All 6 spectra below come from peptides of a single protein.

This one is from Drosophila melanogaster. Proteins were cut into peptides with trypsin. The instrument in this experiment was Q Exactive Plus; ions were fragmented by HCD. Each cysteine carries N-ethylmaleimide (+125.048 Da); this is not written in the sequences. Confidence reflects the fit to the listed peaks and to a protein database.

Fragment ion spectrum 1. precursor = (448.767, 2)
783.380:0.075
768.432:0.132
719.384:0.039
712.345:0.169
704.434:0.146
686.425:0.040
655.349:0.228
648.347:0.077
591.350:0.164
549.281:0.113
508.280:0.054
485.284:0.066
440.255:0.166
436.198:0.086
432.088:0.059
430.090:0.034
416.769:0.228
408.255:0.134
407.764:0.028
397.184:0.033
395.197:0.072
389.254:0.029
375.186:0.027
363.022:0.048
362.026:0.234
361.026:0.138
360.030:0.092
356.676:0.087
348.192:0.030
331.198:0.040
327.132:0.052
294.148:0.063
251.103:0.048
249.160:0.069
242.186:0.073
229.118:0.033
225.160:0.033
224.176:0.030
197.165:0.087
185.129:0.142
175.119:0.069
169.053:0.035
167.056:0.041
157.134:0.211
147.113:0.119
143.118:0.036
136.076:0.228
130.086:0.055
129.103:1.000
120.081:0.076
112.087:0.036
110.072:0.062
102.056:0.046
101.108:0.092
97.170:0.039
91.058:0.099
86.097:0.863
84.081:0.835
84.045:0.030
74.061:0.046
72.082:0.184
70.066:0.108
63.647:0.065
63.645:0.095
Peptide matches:
1) KLFLTM(+15.99)K	0.99
Fragment ions: [(129.103, "y1-H2O"), (86.097, "imm(L/I)"), (84.081, "imm(K-NH3)"), (655.349, "y5"), (416.769, "p-CH4SO++"), (440.255, "p-NH3++"), (591.350, "y5-CH4SO"), (704.434, "y6-CH4SO"), (768.432, "y6"), (147.113, "y1"), (101.108, "a1"), (120.081, "imm(F)"), (242.186, "b2"), (395.197, "y3"), (294.148, "y2"), (130.086, "y1-NH3"), (508.280, "y4"), (74.061, "imm(T)"), (331.198, "y3-CH4SO"), (686.425, "b6-CH4SO"), (225.160, "b2-NH3"), (224.176, "b2-H2O"), (389.254, "b3")]
Probable second peptide in the scan: LAYIM(+15.99)NR (2+, m/z 448.74): y1 175.119, b2 185.129, b3 348.192, y3 436.198, y4 549.281, y5 712.345, y6 783.380

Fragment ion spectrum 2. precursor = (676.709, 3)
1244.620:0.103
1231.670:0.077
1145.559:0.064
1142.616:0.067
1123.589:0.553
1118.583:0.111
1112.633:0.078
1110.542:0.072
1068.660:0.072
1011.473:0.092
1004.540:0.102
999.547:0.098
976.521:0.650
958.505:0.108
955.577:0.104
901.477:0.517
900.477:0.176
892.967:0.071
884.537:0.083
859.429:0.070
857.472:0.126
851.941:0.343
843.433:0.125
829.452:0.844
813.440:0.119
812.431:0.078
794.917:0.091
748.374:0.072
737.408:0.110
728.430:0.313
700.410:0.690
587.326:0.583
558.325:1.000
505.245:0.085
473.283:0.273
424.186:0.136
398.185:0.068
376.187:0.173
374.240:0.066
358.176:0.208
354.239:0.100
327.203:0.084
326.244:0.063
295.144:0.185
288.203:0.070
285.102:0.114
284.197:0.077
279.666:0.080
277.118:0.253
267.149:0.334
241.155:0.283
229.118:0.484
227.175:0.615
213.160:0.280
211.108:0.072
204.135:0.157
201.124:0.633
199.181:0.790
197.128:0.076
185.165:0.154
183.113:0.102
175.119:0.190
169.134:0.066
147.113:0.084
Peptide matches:
1) LLVNDNKLNFEGIPSGIGK	0.99
Fragment ions: [(558.325, "y6"), (199.181, "a2"), (227.175, "b2"), (901.477, "y17++"), (851.941, "y16++"), (728.430, "y8"), (204.135, "y2"), (857.472, "y9"), (843.433, "y16-NH3++"), (1118.583, "y11"), (737.408, "y14++"), (1004.540, "y10"), (794.917, "y15++"), (147.113, "y1"), (327.203, "y7-H2O++"), (279.666, "y6++"), (1231.670, "y12"), (892.967, "y17-NH3++"), (374.240, "y4"), (326.244, "b3")]
Probable second peptide in the scan: EVFFELNGQLR (2+, m/z 676.35): y1 175.119, b2 229.118, y2 288.203, b3 376.187, y4 473.283, y5 587.326, y6 700.410, y7 829.452, y8 976.521, y9 1123.589

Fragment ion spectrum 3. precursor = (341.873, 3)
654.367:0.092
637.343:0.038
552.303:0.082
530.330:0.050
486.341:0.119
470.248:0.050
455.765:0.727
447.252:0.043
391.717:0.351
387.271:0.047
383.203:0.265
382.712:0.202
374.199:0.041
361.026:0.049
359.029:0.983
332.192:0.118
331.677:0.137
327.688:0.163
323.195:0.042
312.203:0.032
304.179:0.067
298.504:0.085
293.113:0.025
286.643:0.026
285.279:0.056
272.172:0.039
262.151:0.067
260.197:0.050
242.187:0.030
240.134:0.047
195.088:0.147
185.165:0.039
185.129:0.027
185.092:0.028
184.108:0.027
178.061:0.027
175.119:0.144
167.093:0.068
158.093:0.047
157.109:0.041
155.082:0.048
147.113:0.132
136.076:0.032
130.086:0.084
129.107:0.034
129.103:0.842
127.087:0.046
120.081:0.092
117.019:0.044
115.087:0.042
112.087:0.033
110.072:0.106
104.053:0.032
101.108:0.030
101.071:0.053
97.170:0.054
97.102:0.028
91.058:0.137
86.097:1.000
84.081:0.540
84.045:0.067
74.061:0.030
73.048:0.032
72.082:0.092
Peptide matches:
1) IKQPERPR	0.90
Fragment ions: [(86.097, "imm(L/I)"), (455.765, "y7++"), (84.081, "imm(K-NH3)"), (391.717, "y6++"), (383.203, "y6-NH3++"), (382.712, "y6-H2O++"), (327.688, "y5++"), (175.119, "y1"), (654.367, "y5"), (84.045, "imm(E-H2O)"), (304.179, "y7+++"), (101.071, "imm(Q)"), (158.093, "y1-NH3"), (447.252, "y7-NH3++"), (157.109, "y1-H2O"), (272.172, "y2"), (637.343, "y5-NH3"), (112.087, "imm(R-NH3)"), (101.108, "imm(K)"), (242.187, "b2")]

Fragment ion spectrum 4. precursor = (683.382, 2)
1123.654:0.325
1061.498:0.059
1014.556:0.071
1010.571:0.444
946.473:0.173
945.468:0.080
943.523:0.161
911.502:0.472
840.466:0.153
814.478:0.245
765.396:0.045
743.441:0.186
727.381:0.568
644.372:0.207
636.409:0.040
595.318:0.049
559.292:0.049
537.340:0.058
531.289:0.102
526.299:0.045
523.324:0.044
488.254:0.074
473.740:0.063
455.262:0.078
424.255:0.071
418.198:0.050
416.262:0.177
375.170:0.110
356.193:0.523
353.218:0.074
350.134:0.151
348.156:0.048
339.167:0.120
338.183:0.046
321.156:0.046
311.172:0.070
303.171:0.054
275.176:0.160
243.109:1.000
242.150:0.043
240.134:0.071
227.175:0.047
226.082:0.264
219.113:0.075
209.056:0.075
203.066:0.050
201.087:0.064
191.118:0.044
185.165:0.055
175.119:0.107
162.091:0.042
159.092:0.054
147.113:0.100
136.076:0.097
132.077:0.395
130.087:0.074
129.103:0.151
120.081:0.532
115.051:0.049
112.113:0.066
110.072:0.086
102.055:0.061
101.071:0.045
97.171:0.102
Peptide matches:
1) NQLVALPAALCK	0.99
Fragment ions: [(243.109, "b2"), (727.381, "y6"), (356.193, "b3"), (911.502, "y8"), (1010.571, "y9"), (1123.654, "y10"), (226.082, "b2-NH3"), (840.466, "y7"), (129.103, "y1-H2O"), (339.167, "b3-NH3"), (375.170, "y2"), (147.113, "y1"), (455.262, "b4"), (353.218, "internal ALPA"), (488.254, "y3"), (130.087, "y1-NH3"), (240.134, "internal PAA"), (559.292, "y4"), (338.183, "b3-H2O"), (526.299, "b5"), (101.071, "imm(Q)"), (242.150, "internal QL")]

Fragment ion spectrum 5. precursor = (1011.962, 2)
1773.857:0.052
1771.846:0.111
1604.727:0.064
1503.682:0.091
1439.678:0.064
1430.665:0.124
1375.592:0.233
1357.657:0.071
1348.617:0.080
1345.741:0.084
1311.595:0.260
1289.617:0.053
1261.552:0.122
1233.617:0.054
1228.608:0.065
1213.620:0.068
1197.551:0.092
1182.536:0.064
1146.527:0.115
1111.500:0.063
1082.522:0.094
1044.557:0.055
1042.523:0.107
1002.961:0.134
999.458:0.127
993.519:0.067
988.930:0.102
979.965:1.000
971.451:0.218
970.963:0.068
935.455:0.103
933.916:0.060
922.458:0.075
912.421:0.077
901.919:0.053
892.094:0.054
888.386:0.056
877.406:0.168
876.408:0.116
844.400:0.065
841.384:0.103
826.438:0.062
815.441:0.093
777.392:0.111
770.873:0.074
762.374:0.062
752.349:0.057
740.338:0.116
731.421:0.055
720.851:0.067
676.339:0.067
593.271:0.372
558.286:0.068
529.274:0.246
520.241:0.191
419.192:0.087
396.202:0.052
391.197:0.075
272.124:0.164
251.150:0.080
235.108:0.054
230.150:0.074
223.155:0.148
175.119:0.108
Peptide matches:
1) GVDFTKNDFSATFPSSM(+15.99)R	0.99
Fragment ions: [(979.965, "p-CH4SO++"), (593.271, "y5"), (1311.595, "y12-CH4SO"), (529.274, "y5-CH4SO"), (1375.592, "y12"), (520.241, "b5"), (877.406, "b8"), (272.124, "b3"), (1002.961, "p-H2O++"), (999.458, "y9"), (1430.665, "b13"), (1261.552, "y11"), (876.408, "y15++"), (740.338, "y6"), (1146.527, "y10"), (777.392, "y7-CH4SO"), (175.119, "y1"), (935.455, "y9-CH4SO"), (841.384, "y7"), (1082.522, "y10-CH4SO"), (1197.551, "y11-CH4SO"), (1503.682, "y13"), (419.192, "b4"), (912.421, "y8"), (391.197, "a4"), (676.339, "y6-CH4SO"), (1182.536, "b11"), (1604.727, "y14"), (1111.500, "b10"), (762.374, "b7"), (933.916, "y16++"), (752.349, "y13++"), (901.919, "y16-CH4SO++")]

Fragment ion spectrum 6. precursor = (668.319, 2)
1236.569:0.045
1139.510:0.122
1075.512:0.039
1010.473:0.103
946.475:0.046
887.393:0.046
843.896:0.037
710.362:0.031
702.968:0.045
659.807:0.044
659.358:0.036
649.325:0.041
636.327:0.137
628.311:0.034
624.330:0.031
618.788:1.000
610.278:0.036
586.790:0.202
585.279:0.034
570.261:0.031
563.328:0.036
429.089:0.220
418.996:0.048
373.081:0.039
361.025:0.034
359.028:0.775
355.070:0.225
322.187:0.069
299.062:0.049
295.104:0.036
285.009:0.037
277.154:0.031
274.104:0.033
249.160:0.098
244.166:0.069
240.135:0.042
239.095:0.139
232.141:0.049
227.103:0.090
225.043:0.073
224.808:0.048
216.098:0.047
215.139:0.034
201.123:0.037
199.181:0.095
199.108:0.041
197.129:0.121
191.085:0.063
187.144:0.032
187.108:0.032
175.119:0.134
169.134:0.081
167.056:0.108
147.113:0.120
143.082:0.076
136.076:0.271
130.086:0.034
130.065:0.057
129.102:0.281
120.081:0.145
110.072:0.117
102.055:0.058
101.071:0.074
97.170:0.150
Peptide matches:
1) VPEGNEM(+15.99)QIFR	0.99
Fragment ions: [(618.788, "y10++"), (586.790, "y10-CH4SO++"), (120.081, "imm(F)"), (636.327, "p-CH4SO++"), (175.119, "y1"), (1139.510, "y9"), (197.129, "b2"), (1010.473, "y8"), (169.134, "a2"), (101.071, "imm(Q)"), (322.187, "y2"), (102.055, "imm(E)"), (946.475, "y8-CH4SO"), (1236.569, "y10"), (659.807, "p-NH3++"), (1075.512, "y9-CH4SO"), (563.328, "y4"), (610.278, "y10-NH3++"), (710.362, "y5"), (570.261, "y9++")]

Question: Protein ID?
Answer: Protein flightless-1 (fliI, Q24020).

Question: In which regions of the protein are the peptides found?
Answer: GVDFTKNDFSATFPSSMR (9-26), NQLVALPAALCK (275-286), LLVNDNKLNFEGIPSGIGK (293-311), VPEGNEMQIFR (813-823), IKQPERPR (1221-1228), KLFLTMK (1229-1235).

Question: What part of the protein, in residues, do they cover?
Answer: Sequence coverage is 6% (75 of 1256 residues).